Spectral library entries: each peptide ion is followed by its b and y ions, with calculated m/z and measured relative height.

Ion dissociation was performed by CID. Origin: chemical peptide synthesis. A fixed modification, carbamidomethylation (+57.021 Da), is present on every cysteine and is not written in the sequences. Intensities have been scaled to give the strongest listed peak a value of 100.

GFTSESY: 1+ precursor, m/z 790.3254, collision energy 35
269.113 5 y2
306.145 6 b3
393.177 5 b4
398.156 4 y3
485.188 9 y4
522.219 66 b5
586.235 23 y5
609.251 100 b6
733.304 2 y6

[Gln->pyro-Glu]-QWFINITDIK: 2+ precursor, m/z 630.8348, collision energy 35
260.197 6 y2
295.181 4 y5++
298.119 2 b2
375.224 17 y3
445.187 33 b3
476.271 52 y4
482.279 20 y8++
558.271 50 b4
575.319 2 y9++
589.356 22 y5
672.314 13 b5
703.398 100 y6
785.398 46 b6
816.483 18 y7
886.446 14 b7
963.551 5 y8
1001.473 4 b8
1114.557 11 b9

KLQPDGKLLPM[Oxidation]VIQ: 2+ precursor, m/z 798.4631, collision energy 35
242.186 1 b2
260.160 2 y2
370.245 13 b3
506.264 1 y4
582.325 15 b5
603.317 47 y5
613.844 2 y11++
619.352 3 b11++
668.886 33 b12++
677.874 2 y12++
716.401 13 y6
725.429 100 b13++
734.416 4 y13++
767.441 44 b7
829.485 1 y7
880.525 7 b8
993.609 68 b9
1014.602 15 y9
1090.662 1 b10
1226.681 34 y11
1237.697 2 b11
1336.766 3 b12
1449.850 2 b13
1467.824 1 y13

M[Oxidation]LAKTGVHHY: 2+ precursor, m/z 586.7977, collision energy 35
261.127 14 b2
319.140 27 y2
332.164 9 b3
421.219 4 y7++
427.731 1 b8++
456.199 16 y3
456.738 6 y8++
460.259 4 b4
496.261 66 b9++
513.280 2 y9++
555.267 100 y4
561.307 7 b5
612.289 8 y5
713.337 14 y6
717.396 4 b7
841.432 9 y7
854.455 50 b8
912.469 9 y8
991.514 1 b9

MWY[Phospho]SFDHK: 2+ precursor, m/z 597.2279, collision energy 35
284.172 18 y2
318.127 26 b2
399.199 5 y3
438.668 3 y6++
524.175 6 b7++
531.708 35 y7++
546.267 10 y4
561.157 32 b3
633.299 23 y5
648.189 5 b4
795.257 2 b5
876.329 100 y6
910.284 27 b6
1047.343 21 b7
1062.408 20 y7

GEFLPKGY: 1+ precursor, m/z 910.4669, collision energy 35
334.140 5 b3
367.198 4 y3
447.224 2 b4
464.250 100 y4
544.277 2 b5
577.334 6 y5
672.372 3 b6
724.403 19 y6
729.393 17 b7

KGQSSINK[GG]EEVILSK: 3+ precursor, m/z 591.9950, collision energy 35
186.124 2 b2
201.111 2 b4++
234.145 27 y2
244.627 2 b5++
314.182 7 b3
347.229 40 y3
358.190 4 b7++
401.214 8 b4
409.237 1 y7++
460.313 45 y4
479.259 54 b8++
488.246 13 b5
530.306 46 y8++
543.781 22 b9++
559.381 51 y5
601.330 40 b6
608.302 11 b10++
643.869 17 y10++
657.836 33 b11++
687.385 6 y11++
688.424 100 y6
714.378 39 b12++
715.373 55 b7
730.901 11 y12++
770.920 24 b13++
794.931 4 y13++
814.436 13 b14++
817.467 81 y7
823.441 30 y14++
957.511 3 b8
1059.604 5 y8
1086.554 2 b9
1173.647 2 y9

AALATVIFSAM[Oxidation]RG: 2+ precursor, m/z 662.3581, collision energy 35
232.140 3 y2
256.166 4 b3
327.203 7 b4
379.176 12 y3
428.250 6 b5
450.213 34 y4
499.260 4 y9++
527.319 31 b6
534.779 3 y10++
537.245 62 y5
591.321 9 y11++
624.842 100 b12++
626.840 7 y12++
640.403 33 b7
684.313 60 y6
787.471 23 b8
797.397 86 y7
874.503 15 b9
896.466 18 y8
945.540 4 b10
997.514 17 y9
1068.551 7 y10
1092.576 9 b11

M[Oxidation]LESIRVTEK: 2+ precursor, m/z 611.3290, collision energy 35
261.127 37 b2
276.155 17 y2
373.697 7 b6++
377.203 23 y3
390.169 37 b3
416.748 10 y7++
423.231 10 b7++
473.755 13 b8++
476.271 40 y4
477.201 23 b4
481.269 37 y8++
537.811 17 y9++
538.276 20 b9++
590.285 30 b5
632.373 43 y5
745.457 23 y6
746.387 30 b6
832.489 100 y7
845.455 27 b7
946.503 57 b8
961.531 100 y8
1074.615 27 y9
1075.545 93 b9

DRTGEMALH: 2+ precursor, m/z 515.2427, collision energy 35
156.077 17 y1
269.161 7 y2
272.135 3 b2
340.198 3 y3
373.183 1 b3
381.166 2 b7++
430.204 2 b4
437.708 2 b8++
457.729 47 y8++
471.238 8 y4
559.247 8 b5
657.302 2 y6
690.288 5 b6
758.350 4 y7
761.325 23 b7
874.409 100 b8

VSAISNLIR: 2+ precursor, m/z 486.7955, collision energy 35
175.119 19 y1
187.108 16 b2
258.145 13 b3
288.203 20 y2
301.685 1 y5++
358.227 2 y6++
371.229 28 b4
393.745 15 y7++
401.287 8 y3
437.261 13 y8++
458.261 15 b5
515.330 20 y4
572.304 3 b6
602.362 100 y5
685.388 8 b7
715.446 33 y6
786.483 56 y7
798.472 10 b8
873.515 12 y8

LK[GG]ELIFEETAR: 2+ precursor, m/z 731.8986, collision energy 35
246.156 2 y2
347.204 6 y3
356.229 22 b2
476.246 17 y4
485.272 31 b3
489.766 2 y8++
554.288 2 y9++
558.800 2 b8++
598.356 31 b4
605.289 30 y5
609.324 3 b9++
644.843 3 b10++
675.357 49 y10++
711.440 51 b5
752.357 100 y6
858.508 15 b6
865.441 45 y7
978.525 56 y8
987.551 11 b7
1107.568 88 y9
1116.594 5 b8
1217.641 2 b9
1288.678 3 b10